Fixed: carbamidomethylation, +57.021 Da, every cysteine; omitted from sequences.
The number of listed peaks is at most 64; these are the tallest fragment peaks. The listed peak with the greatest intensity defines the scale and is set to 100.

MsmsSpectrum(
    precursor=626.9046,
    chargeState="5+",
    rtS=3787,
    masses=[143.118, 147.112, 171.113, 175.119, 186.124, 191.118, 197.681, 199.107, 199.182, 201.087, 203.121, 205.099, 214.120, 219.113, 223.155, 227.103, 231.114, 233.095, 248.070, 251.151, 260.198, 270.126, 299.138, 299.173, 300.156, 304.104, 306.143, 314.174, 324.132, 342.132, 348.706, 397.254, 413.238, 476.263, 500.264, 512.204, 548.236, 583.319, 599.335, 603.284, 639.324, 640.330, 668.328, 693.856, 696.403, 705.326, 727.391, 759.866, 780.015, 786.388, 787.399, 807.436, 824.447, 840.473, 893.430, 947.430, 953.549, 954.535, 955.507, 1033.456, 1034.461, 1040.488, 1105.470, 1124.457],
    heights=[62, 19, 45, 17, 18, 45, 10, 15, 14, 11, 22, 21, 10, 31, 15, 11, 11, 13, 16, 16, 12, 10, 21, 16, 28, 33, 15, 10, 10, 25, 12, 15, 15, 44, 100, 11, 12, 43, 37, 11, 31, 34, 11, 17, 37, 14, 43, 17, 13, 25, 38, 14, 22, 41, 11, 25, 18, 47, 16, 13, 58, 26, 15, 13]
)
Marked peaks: 147.112 -> y1 +K | 260.198 -> y2 +I | 397.254 -> y3 +H | 583.319 -> y5 +AD | 696.403 -> y6 +L | 348.706 -> y6++ | 824.447 -> y7 +Q | 955.507 -> y8 +M | 705.326 -> b5 | 603.284 -> b9++ | 759.866 -> b12++ +LAE | 807.436 -> y7-NH3 | 299.138 -> a2
Peptide candidates:
1. YYQHLYSIHLAEQPEDSTMQLADHIK [0.90]
Formula: C140H208N36O44S | Precursor mass error: +0.0 ppm | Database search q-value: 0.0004 | Taxon: Bos taurus | Order not fixed by the main ion series: Y1-L5, Y6-H9, L10-E12, Q13-T18, A22-D23
Another precursor seems to contribute: VAEILQVPPMR (2+, m/z 626.86): 171.113 -> b2 | 175.119 -> y1 | 300.156 -> b3 | 413.238 -> b4 | 500.264 -> y4 | 599.335 -> y5 | 727.391 -> y6 | 840.473 -> y7

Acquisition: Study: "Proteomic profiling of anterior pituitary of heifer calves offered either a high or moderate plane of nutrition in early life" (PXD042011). Sample origin: Bos taurus. Experimental condition: material: anterior pituitary; treatment: high plane of nutrition; time: 21 weeks of age. Proteins were cut into peptides with trypsin. Tandem mass spectra were obtained on Q Exactive HF by means of HCD fragmentation.